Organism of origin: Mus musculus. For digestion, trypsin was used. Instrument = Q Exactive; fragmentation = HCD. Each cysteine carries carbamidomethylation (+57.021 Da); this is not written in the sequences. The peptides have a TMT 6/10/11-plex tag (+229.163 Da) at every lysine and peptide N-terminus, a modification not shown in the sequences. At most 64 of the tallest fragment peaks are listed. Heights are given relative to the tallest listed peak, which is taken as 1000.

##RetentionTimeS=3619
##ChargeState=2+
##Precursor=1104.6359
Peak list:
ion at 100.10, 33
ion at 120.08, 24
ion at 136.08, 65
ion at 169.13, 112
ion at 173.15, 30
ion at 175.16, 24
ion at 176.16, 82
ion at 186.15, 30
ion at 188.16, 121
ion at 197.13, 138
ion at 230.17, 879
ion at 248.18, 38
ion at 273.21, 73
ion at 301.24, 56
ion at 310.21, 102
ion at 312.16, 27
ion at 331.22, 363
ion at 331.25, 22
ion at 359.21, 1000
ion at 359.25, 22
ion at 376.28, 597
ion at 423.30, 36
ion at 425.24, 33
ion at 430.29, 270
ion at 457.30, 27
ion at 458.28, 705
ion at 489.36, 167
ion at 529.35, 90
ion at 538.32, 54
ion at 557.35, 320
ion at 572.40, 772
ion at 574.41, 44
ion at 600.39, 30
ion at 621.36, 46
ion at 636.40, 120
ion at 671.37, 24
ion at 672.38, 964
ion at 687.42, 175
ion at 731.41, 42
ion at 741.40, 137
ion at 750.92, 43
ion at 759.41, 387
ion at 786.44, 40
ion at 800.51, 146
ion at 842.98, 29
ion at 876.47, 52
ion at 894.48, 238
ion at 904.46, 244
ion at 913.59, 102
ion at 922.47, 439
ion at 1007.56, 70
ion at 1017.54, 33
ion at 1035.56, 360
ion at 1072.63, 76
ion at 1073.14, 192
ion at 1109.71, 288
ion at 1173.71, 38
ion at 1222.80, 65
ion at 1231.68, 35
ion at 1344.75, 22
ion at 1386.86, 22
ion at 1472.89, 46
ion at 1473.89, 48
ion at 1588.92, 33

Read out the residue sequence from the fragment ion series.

Neutral mass 2207.257 Da (precursor m/z 1104.6359, 2+).

y series, read from the C-terminus, starting from water plus a proton (19.018):
y1 376.28: +357.26 = K(+229.16)
y2 489.36: +113.08 = L/I
y3 636.40: +147.04 = M(+15.99)
y 1173.71: +537.31 = a gap, not read here
MH+ - last y ion: 1034.55 = a gap, not read here

b series, read from the N-terminus, beginning at a proton (1.007):
b1 359.21: +358.20 = E with the terminal +229.16
b2 458.28: +99.07 = V
b3 557.35: +99.07 = V
b4 672.38: +115.03 = D
b5 759.41: +87.03 = S
b6 922.47: +163.06 = Y
b7 1035.56: +113.09 = L/I
b9 1231.68: +196.12 = a gap that could be P + V
b10 1344.75: +113.07 = L/I

Given the precursor mass, the b ion at 1344.75 and the y ion at 636.40 break bonds that are 228.12 apart: a gap that could be D + L/I, or E + V

Together the steps give EVVDSYL[196.12]L[228.12]M(ox)LK, with each open stretch written as its mass. Read L as L or I.

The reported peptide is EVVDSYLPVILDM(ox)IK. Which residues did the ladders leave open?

196.12: PV, 196.121 by calculation
228.12: LD, 228.111 by calculation
Its calculated mass is 2207.253 Da, and the precursor gives 2207.257.

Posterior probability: 99%
Fragment ions:
imm(Y) 136.08
internal-PV-CO 169.13
internal-PV 197.13
intact tag 230.17
internal-LPV 310.21
a1+ 331.22
b1+ 359.21
y1-NH3+ 359.25
y1+ 376.28
internal-LPVI 423.30
a2+ 430.29
b2+ 458.28
y2+ 489.36
a3+ 529.35
internal-PVILD 538.32
b3+ 557.35
y3-CH4SO+ 572.40
y3+ 636.40
b4+ 672.38
y4-CH4SO+ 687.42
a5+ 731.41
b5-H2O+ 741.40
b5+ 759.41
y5-CH4SO+ 800.51
a6+ 894.48
b6-H2O+ 904.46
y6-CH4SO+ 913.59
b6+ 922.47
a7+ 1007.56
b7-H2O+ 1017.54
b7+ 1035.56
prec-CH4SO++ 1072.63
prec-CH4SO++ M+1 1073.14
y8-CH4SO+ 1109.71
y8+ 1173.71
y9-CH4SO+ 1222.80
b9+ 1231.68
b10+ 1344.75
y11-CH4SO+ 1472.89
y11-CH4SO+ M+1 1473.89